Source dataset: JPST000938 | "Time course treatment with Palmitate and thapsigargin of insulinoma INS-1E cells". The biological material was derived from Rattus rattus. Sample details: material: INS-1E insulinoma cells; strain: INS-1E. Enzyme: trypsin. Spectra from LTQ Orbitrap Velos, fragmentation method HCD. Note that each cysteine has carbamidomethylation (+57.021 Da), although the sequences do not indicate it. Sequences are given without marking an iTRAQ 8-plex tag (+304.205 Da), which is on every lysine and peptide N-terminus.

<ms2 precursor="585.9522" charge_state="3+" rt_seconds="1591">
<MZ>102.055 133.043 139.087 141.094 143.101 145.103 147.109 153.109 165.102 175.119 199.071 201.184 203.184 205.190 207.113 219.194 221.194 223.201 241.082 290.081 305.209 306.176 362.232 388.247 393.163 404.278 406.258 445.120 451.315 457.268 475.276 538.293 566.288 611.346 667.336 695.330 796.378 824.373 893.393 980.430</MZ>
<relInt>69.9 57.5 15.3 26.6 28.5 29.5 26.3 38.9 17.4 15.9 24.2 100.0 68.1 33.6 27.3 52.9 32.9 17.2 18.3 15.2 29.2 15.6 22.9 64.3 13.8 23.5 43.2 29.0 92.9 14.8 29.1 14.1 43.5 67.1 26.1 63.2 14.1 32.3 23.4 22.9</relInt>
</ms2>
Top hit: TCEESSFCK
Match probability: 99%
Lower-ranked matches: nothing close
Mods: only the fixed ones | Molecular formula: C59[13C]14H118N18[15N]2O25S2 | Precursor error: -4.6 ppm | Backbone bonds with an ion: 6 of 8 | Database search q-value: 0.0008 | From protein: Glucosidase II alpha subunit (Ganab, D3ZAN3) | Protein positions: 40-48 | Precursor neutral mass: 1754.835 Da | Order not shown by the fragments: S5-F7
Annotated peaks: 451.315 y1, 102.055 imm(E), 611.346 y2, 695.330 b3, 133.043 imm(C(cam)), 566.288 b2, 406.258 b1, 824.373 b4, 305.209 cleaved tag, 667.336 a3, 893.393 b5-18, 980.430 b6-18, 306.176 y2^2+, 538.293 a2, 796.378 a4